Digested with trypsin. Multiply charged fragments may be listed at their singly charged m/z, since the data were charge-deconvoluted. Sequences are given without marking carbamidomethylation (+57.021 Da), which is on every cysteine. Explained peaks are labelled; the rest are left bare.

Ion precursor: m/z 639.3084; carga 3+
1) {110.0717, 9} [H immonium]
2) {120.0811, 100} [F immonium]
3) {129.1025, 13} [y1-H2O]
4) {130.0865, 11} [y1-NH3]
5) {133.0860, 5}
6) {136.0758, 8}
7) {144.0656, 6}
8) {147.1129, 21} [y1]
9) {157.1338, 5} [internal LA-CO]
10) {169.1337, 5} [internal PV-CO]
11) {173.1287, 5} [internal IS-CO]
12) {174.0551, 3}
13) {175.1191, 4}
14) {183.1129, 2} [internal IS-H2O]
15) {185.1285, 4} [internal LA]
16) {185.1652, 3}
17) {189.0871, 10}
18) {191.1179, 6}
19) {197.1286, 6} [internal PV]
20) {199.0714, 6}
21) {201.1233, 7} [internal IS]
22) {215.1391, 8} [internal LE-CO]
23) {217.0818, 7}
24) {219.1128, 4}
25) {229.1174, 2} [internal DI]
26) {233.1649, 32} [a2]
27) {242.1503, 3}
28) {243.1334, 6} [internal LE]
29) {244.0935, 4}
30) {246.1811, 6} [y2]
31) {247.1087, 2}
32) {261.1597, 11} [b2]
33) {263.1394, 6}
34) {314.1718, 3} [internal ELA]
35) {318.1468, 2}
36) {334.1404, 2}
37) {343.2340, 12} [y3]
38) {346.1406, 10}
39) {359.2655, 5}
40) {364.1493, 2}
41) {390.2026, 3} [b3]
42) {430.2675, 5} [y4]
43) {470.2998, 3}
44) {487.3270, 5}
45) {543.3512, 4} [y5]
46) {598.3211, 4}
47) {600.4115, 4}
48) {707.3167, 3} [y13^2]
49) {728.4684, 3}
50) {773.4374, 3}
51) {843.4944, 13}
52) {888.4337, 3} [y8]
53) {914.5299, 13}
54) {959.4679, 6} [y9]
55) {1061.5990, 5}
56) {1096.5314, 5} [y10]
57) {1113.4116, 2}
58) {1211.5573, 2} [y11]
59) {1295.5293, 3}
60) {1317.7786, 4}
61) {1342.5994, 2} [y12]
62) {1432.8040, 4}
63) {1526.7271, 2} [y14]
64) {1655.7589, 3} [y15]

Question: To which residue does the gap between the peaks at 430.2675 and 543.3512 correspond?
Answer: The separation is 113.0837, consistent with leucine or isoleucine (L/I) at residue mass 113.0841.

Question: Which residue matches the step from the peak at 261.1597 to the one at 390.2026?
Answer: Delta = 129.0429; match: glutamate (E) (residue mass 129.0426).

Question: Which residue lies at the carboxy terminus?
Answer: Lysine, i.e. K.

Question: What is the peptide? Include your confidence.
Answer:
  FLELAMDHADDDISPVK (0.99)

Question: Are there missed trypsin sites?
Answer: The peptide contains none.

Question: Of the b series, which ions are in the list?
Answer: b2 and b3.

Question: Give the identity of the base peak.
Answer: m/z 120.0811 is F immonium: the immonium ion of phenylalanine.